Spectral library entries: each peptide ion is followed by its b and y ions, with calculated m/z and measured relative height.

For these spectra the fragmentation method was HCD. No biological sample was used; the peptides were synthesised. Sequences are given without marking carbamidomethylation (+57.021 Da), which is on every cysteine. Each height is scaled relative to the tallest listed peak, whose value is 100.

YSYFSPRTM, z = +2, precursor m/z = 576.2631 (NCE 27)
150.058 2 y1
251.103 37 b2
251.106 37 y2
369.684 1 y6(2+)
407.207 2 y3
414.166 10 b3
451.214 10 b7(2+)
451.215 10 y7(2+)
494.731 1 y8(2+)
504.260 45 y4
561.234 2 b4
591.292 100 y5
738.360 99 y6
901.420 84 b7
901.424 84 y7
988.456 50 y8

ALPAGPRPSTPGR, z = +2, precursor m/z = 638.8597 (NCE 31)
175.119 65 y1
185.128 17 b2
282.181 11 b3
329.193 24 y3
430.241 7 y4
434.243 7 y8(2+)
462.754 18 y9(2+)
546.799 100 y11(2+)
614.326 50 y6
663.394 16 b7
948.526 19 b10
1102.600 36 b12

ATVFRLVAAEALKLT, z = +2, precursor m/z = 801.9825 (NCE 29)
120.066 1 y1
173.092 2 b2
233.150 4 y2
272.160 1 b3
361.245 23 y3
429.763 2 b8(2+)
465.282 4 b9(2+)
474.329 4 y4
529.803 18 b10(2+)
545.366 3 y5
565.322 16 b11(2+)
575.330 3 b5
621.864 3 b12(2+)
666.406 1 y12(2+)
674.408 1 y6
685.911 6 b13(2+)
688.414 2 b6
742.453 100 b14(2+)
745.445 1 y7
787.482 13 b7
816.483 2 y8
858.520 8 b8
929.557 9 b9
1058.599 19 b10
1129.636 38 b11
1242.720 80 b12
1370.815 6 b13

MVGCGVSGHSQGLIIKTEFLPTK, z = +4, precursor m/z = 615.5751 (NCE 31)
147.113 20 y1
231.116 38 b2
248.160 6 y2
288.138 8 b3
345.213 48 y3
458.297 5 y4
482.279 9 y8(2+)
538.821 7 y9(2+)
605.366 9 y5
619.347 26 y17(3+)
652.370 10 y18(3+)
671.377 34 y19(3+)
724.721 17 y20(3+)
738.047 16 b21(3+)
743.728 100 y21(3+)
776.751 20 y22(3+)
787.961 9 y14(2+)
835.456 29 y7
856.491 9 y15(2+)
885.001 9 y16(2+)
928.517 46 y17(2+)
963.551 14 y8
1006.562 14 y19(2+)
1076.635 9 y9
1189.719 4 y10

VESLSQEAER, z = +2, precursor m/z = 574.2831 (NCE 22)
175.119 5 y1
229.118 68 b2
304.162 4 y2
316.150 18 b3
360.170 1 y6(2+)
375.199 7 y3
416.712 1 y7(2+)
429.234 6 b4
460.228 13 y8(2+)
504.241 11 y4
516.266 4 b5
524.749 9 y9(2+)
632.300 14 y5
644.325 2 b6
719.332 53 y6
773.368 2 b7
832.416 15 y7
844.405 1 b8
919.448 100 y8
973.447 1 b9
1048.491 8 y9

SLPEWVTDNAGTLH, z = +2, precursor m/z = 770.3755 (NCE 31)
156.077 58 y1
201.123 14 b2
269.161 18 y2
298.176 5 b3
370.208 8 y3
414.696 1 y8(2+)
427.230 28 y4
464.230 1 y9(2+)
498.267 14 y5
557.270 7 y10(2+)
612.310 27 y6
613.298 15 b5
621.791 1 y11(2+)
670.318 96 y12(2+)
712.366 2 b6
726.859 1 y13(2+)
727.337 27 y7
813.414 1 b7
828.385 100 y8
927.453 56 y9
928.441 17 b8
1113.521 57 b10
1113.532 57 y10
1242.575 12 y11
1339.628 16 y12

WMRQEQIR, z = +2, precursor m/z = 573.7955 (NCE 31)
175.119 100 y1
288.203 5 y2
415.236 6 y6(2+)
416.262 34 y3
430.198 8 b6(2+)
474.228 20 b3
480.756 13 y7(2+)
545.304 8 y4
673.363 52 y5
731.329 36 b5
859.388 58 b6
972.472 40 b7

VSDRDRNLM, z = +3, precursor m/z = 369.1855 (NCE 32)
150.058 8 y1
263.142 1 y2
365.186 4 b6(2+)
377.185 4 y3
402.711 17 y6(2+)
422.207 5 b7(2+)
460.224 6 y7(2+)
503.740 100 y8(2+)
533.286 5 y4
648.313 4 y5

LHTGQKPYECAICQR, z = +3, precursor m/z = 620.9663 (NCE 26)
175.119 1 y1
251.150 52 b2
352.198 7 b3
404.184 3 y6(2+)
463.208 7 y3
527.769 4 b9(2+)
576.292 6 y4
598.763 9 y9(2+)
643.303 4 b11(2+)
647.329 7 y5
662.810 4 y10(2+)
755.350 19 y12(2+)
805.874 100 y13(2+)
807.360 9 y6
874.404 2 y14(2+)
936.403 4 y7
1196.519 19 y9

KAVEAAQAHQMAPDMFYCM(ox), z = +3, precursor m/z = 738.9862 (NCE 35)
166.053 99 y1
200.139 6 b2
299.208 5 b3
326.084 100 y2
428.250 4 b4
453.743 5 b9(2+)
489.147 13 y3
499.287 4 b5
517.773 24 b10(2+)
570.325 4 b6
583.293 21 b11(2+)
618.811 38 b12(2+)
698.383 3 b7
724.851 49 b14(2+)
769.420 6 b8
790.371 19 b15(2+)
863.906 8 b16(2+)
906.479 8 b9
945.437 4 b17(2+)
1034.538 5 b10
1165.578 4 b11
1236.615 13 b12

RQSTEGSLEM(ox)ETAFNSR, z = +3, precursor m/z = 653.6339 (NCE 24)
175.119 5 y1
262.151 14 y2
285.167 3 b2
348.177 5 y6(2+)
372.199 3 b3
373.675 8 b7(2+)
376.194 25 y3
412.698 4 y7(2+)
430.217 10 b8(2+)
473.247 7 b4
486.216 58 y8(2+)
494.738 34 b9(2+)
523.262 80 y4
550.737 19 y9(2+)
568.256 34 b10(2+)
594.299 84 y5
602.289 18 b5
607.280 12 y10(2+)
632.777 31 b11(2+)
659.311 18 b6
683.301 30 b12(2+)
695.347 100 y6
718.820 8 b13(2+)
746.343 68 b7
792.354 5 b14(2+)
824.390 65 y7
849.375 4 b15(2+)
859.427 80 b8
971.425 51 y8
988.469 73 b9
1100.468 19 y9
1135.505 9 b10
1264.547 4 b11